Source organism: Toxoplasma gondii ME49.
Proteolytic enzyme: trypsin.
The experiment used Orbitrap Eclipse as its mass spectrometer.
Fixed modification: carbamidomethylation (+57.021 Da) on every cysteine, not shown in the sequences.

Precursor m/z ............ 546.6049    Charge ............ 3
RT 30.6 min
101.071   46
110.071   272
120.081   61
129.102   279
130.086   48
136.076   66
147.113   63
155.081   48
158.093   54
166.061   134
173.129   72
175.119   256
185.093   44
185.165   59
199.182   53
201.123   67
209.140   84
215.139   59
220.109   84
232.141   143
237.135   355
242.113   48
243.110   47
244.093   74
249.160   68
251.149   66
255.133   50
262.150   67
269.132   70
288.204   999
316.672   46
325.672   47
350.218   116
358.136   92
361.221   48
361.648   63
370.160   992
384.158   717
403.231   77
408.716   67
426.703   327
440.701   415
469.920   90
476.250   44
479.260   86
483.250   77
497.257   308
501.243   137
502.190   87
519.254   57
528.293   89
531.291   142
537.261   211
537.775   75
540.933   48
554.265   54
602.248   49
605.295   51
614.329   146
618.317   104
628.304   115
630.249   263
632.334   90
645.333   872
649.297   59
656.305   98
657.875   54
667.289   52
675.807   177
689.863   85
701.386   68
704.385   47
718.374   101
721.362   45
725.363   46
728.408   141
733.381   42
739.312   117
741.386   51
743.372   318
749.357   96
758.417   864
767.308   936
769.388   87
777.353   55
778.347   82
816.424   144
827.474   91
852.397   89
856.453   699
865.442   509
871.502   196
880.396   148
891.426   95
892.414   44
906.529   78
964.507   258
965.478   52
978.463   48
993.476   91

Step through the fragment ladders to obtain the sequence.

The precursor is at m/z 546.6049, its charge is 3+, and its neutral mass is 1636.793 Da.

y ions, from the C-terminus, starting at water plus a proton (19.018):
y1 175.119: +156.101 = R
y2 288.204: +113.085 = L/I
y3 403.231: +115.027 = D
y4 531.291: +128.060 = Q
y5 645.333: +114.042 = N
y6 758.417: +113.084 = L/I
y7 871.502: +113.085 = L/I
Spacing between the final y ion and MH+: 766.30 = an unresolved gap

From a start of one proton (1.007), the b ions read from the N-terminal end:
b? 502.190: +501.183 = an unresolved gap
b? 630.249: +128.059 = Q
b? 767.308: +137.059 = H
b? 880.396: +113.088 = L/I
b? 993.476: +113.080 = L/I

That gives <501.183>QHLLNQDLR; these steps do not settle the rest. Read L as L or I.

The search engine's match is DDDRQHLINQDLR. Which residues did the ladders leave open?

Gap 501.183 -> DDDR (501.182)
The whole peptide comes to 1636.792 Da, against 1636.793 measured.

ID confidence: 0.99
Fragment annotation: Q immonium = 101.071; H immonium = 110.071; y(1)-NH3 = 158.093; y(1) = 175.119; int. NQ = 243.110; int. QD = 244.093; int. HL = 251.149; y(2) = 288.204; int. NQD = 358.136; b(6)++ = 384.158; y(3) = 403.231; b(7)++ = 440.701; y(11)+++ = 469.920; b(4) = 502.190; y(4) = 531.291; prec-NH3+++ = 540.933; b(9)++ = 554.265; y(5)-NH3 = 628.304; b(5) = 630.249; y(5) = 645.333; b(11)-NH3++ = 667.289; b(11)++ = 675.807; y(11)++ = 704.385; a(6) = 739.312; y(6)-NH3 = 741.386; y(6) = 758.417; b(6) = 767.308; a(7) = 852.397; y(7) = 871.502; b(7) = 880.396; a(8) = 965.478; b(8) = 993.476